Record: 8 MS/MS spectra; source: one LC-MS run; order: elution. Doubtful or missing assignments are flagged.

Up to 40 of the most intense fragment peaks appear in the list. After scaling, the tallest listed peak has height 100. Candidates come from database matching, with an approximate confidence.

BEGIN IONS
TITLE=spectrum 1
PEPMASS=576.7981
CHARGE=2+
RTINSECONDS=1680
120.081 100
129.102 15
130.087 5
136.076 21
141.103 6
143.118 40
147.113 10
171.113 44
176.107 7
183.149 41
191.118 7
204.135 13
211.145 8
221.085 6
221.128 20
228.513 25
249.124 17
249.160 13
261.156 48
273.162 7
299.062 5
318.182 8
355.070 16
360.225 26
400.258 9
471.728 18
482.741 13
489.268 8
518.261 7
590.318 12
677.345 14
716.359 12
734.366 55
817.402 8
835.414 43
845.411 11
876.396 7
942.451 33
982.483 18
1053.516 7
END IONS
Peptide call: VAFTGSTE[Carbamidomethyl]VGK (20%); alternatively VAFTGSTEVGK[Carbamidomethyl] (5%)
Fragment matches (best match): 120.081 imm. F | 129.102 y1-H2O | 130.087 y1-NH3 | 143.118 a2 | 147.113 y1 | 171.113 b2 | 204.135 y2 | 221.128 int FT-CO | 249.124 int FT | 318.182 b3 | 482.741 y9-H2O²⁺ | 489.268 y4 | 518.261 y10-H2O²⁺ | 590.318 y5 | 677.345 y6 | 716.359 y7-H2O | 734.366 y7 | 817.402 y8-H2O | 835.414 y8 | 982.483 y9 | 1053.516 y10

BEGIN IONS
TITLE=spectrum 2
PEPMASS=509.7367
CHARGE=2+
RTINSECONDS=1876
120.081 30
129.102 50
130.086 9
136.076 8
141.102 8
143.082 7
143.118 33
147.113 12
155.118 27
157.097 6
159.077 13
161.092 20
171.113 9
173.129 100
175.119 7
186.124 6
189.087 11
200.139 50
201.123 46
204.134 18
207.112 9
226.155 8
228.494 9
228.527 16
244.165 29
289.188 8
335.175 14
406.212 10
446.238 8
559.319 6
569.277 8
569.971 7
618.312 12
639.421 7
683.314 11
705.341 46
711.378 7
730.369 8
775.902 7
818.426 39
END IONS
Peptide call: TSFNYAM[Carbamidomethyl]K (75%)
Fragment matches: 120.081 imm. F | 129.102 y1-H2O | 130.086 y1-NH3 | 136.076 imm. Y | 147.113 y1 | 161.092 a2 | 189.087 b2 | 335.175 y2 | 406.212 y3 | 569.277 y4 | 683.314 y5

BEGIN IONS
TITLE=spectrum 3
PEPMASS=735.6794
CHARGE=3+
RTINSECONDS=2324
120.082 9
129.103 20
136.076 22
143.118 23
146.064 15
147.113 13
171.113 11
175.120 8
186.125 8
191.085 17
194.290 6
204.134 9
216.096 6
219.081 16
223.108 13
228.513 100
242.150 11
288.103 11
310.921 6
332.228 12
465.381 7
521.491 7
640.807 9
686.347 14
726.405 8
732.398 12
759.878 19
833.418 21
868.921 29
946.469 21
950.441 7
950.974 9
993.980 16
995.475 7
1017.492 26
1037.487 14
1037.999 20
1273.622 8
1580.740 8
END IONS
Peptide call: MSSYAFFVQTC[Carbamidomethyl]REEHK[Carbamidomethyl]K (60%); alternatively MSSYAFFVQTC[Carbamidomethyl]REEH[Carbamidomethyl]KK (5%)
Fragment matches (best match): 120.082 imm. F | 129.103 y1-H2O | 136.076 imm. Y | 147.113 y1 | 191.085 a2 | 219.081 b2 | 288.103 b3-H2O | 332.228 y2 | 686.347 y10²⁺ | 759.878 y11²⁺ | 833.418 y12²⁺ | 868.921 y13²⁺ | 993.980 y15²⁺ | 1037.487 y16²⁺

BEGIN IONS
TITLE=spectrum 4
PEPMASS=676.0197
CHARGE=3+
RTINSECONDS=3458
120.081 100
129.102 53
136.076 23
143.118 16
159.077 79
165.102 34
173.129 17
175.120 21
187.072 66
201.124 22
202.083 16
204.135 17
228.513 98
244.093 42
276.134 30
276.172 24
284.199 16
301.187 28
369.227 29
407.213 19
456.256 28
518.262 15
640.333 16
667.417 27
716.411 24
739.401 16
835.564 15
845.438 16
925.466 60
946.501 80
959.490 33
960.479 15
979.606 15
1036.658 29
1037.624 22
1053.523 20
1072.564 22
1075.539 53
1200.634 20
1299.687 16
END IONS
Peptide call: no confident match

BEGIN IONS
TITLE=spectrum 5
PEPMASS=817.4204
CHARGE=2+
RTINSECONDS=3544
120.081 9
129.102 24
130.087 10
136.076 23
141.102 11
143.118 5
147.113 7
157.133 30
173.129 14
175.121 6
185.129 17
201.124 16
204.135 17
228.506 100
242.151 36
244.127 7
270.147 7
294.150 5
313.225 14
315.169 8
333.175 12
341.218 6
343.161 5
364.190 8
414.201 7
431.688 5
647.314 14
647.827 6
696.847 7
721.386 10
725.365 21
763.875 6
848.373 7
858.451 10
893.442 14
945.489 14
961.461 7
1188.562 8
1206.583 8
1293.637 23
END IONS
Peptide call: ALGVSNFSHFQIE[Carbamidomethyl]K (75%)
Fragment matches: 120.081 imm. F | 129.102 y1-H2O | 130.087 y1-NH3 | 147.113 y1 | 157.133 a2 | 185.129 b2 | 242.151 b3 | 313.225 a4 | 315.169 y2-H2O | 333.175 y2 | 341.218 b4 | 647.314 y10²⁺ | 696.847 y11²⁺ | 721.386 y5 | 725.365 y12²⁺ | 858.451 y6 | 945.489 y7 | 1188.562 b11 | 1206.583 y9 | 1293.637 y10

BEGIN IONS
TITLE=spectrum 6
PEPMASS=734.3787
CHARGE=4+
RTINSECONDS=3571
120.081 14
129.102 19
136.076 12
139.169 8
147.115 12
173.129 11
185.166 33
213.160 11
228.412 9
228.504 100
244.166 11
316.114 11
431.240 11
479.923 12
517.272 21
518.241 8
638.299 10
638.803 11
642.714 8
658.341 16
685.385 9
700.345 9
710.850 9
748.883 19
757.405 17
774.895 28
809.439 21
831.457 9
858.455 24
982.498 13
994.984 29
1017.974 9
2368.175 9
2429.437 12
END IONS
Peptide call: KNHEEEVK[Carbamidomethyl]GLQAQIASSGLTVEVDAPK (15%); alternatively KNHEEE[Carbamidomethyl]VKGLQAQIASSGLTVEVDAPK (5%); alternatively KNH[Carbamidomethyl]EEEVKGLQAQIASSGLTVEVDAPK (5%)
Fragment matches (best match): 129.102 y1-H2O | 147.115 y1 | 244.166 y2 | 638.299 b5 | 658.341 y6 | 710.850 b12²⁺ | 757.405 y7 | 774.895 b13²⁺ | 809.439 y23³⁺ | 858.455 y8 | 982.498 b18²⁺

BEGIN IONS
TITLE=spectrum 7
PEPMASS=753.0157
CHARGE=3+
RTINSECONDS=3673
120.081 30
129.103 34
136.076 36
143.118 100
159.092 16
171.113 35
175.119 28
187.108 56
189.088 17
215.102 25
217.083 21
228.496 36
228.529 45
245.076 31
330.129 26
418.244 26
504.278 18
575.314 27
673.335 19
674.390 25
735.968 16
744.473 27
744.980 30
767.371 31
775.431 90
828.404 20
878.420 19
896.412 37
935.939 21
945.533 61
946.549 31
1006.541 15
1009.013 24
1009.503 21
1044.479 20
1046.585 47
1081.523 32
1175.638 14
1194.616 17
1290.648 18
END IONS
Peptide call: GLSEDTTEETLK[Carbamidomethyl]ESFDGSVR (40%)
Fragment matches: 120.081 imm. F | 143.118 a2 | 171.113 b2 | 175.119 y1 | 418.244 y4 | 767.371 y7 | 878.420 y15²⁺ | 896.412 y8 | 935.939 y16²⁺ | 1081.523 y9 | 1194.616 y10

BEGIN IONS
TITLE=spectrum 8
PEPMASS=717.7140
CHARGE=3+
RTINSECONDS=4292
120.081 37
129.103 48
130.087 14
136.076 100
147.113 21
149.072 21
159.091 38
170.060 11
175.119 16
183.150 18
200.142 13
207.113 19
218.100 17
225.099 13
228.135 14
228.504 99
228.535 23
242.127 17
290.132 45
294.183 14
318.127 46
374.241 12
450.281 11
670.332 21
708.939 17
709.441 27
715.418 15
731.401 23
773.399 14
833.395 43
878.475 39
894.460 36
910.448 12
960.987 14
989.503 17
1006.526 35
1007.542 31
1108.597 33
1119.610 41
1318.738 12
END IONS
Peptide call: HSQFIGYPITLYLEK[Carbamidomethyl]ER (35%); alternatively HSQFIGYPITLYLEKE[Carbamidomethyl]R (15%); alternatively HSQFIGYPITLYLE[Carbamidomethyl]KER (10%); alternatively HSQFLGYPITLYLE[Carbamidomethyl]KER (10%)
Fragment matches (best match): 120.081 imm. F | 136.076 imm. Y | 175.119 y1 | 225.099 b2 | 670.332 b6 | 731.401 y5 | 833.395 b7 | 894.460 y6 | 1007.542 y7 | 1108.597 y8 | 1318.738 y10

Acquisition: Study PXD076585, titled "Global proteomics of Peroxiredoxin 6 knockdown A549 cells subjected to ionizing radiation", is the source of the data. Taxonomy: Homo sapiens. Experimental condition: strain: A549; material: cells. Protease: trypsin. Setup: Orbitrap Exploris 480, HCD.